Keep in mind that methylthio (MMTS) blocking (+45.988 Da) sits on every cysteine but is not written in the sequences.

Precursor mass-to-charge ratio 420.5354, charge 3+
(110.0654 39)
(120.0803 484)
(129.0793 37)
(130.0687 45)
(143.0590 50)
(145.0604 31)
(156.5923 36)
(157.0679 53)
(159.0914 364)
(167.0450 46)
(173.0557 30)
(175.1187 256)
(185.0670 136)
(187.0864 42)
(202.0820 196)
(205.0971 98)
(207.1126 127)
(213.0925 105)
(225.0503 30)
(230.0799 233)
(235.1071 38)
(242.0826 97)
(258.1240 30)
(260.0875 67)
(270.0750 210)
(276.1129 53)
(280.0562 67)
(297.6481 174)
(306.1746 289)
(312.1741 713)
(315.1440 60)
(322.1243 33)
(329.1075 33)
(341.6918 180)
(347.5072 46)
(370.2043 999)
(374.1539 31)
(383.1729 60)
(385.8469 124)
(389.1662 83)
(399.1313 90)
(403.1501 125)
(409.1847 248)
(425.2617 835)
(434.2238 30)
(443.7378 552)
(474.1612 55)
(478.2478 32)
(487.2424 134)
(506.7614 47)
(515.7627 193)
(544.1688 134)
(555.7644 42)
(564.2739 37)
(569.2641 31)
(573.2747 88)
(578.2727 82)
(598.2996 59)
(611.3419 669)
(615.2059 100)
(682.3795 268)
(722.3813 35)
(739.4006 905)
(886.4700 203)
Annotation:
175.1187  y1+ +R
312.1741  y2+ +H
156.5923  y2++
425.2617  y3+ +L
611.3419  y4+ +W
306.1746  y4++
682.3795  y5+ +A
341.6918  y5++
739.4006  y6+ +G
370.2043  y6++
886.4700  y7+ +F
443.7378  y7++
515.7627  y9++ +GS
573.2747  y10++ +D
230.0799  b2+ +ND
722.3813  y6-NH3+
478.2478  y8-H2O++
506.7614  y9-H2O++
564.2739  y10-H2O++
270.0750  b3-NH3+
202.0820  a2+
145.0604  internal-GS
173.0557  internal-DG
205.0971  internal-FG
207.1126  internal-SF-CO
235.1071  internal-SF
258.1240  internal-AW
260.0875  internal-DGS
315.1440  internal-GAW
120.0803  F immonium
159.0914  W immonium
Suggested sequence: NDGSFGAWLHR [confident]
Elemental formula: C56H78N18O16; Monoisotopic mass: 1258.5843 Da; Precursor mass error: +0.0 ppm; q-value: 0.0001; Precursor neutral mass: 1258.584 Da

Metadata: Protein digestion was performed with trypsin. MS instrument: LTQ Orbitrap Elite.